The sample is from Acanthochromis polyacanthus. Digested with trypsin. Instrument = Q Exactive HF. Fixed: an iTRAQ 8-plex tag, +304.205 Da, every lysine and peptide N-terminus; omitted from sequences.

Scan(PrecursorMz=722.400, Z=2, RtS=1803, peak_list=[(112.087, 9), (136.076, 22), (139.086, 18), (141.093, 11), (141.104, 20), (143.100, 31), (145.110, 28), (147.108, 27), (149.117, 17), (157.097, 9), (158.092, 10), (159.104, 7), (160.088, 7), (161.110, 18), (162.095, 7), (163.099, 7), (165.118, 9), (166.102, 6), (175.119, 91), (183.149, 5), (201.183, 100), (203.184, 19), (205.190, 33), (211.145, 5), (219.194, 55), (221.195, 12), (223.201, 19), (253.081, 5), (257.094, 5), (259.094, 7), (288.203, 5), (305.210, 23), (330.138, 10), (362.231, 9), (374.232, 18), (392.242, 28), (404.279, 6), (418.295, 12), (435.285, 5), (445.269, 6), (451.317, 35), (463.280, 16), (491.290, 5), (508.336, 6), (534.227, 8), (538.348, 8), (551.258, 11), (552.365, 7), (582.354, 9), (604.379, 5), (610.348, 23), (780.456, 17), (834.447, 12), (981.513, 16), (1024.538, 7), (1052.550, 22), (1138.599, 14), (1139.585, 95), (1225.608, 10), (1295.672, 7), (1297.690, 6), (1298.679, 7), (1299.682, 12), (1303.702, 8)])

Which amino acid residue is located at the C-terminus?
Residue: arginine (R).

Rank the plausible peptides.
1) SAFIGIGFGDR, 99%

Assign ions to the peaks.
y1 175.119
y5 551.258
y8 834.447
y9 981.513
y10 1052.550
b1 392.242
b2 463.280
b3 610.348
b5 780.456
y1-NH3 158.092
y3-NH3 330.138
y5-NH3 534.227
b2-H2O 445.269
a2 435.285
a3 582.354
imm. R-NH3 112.087
cleaved tag 305.210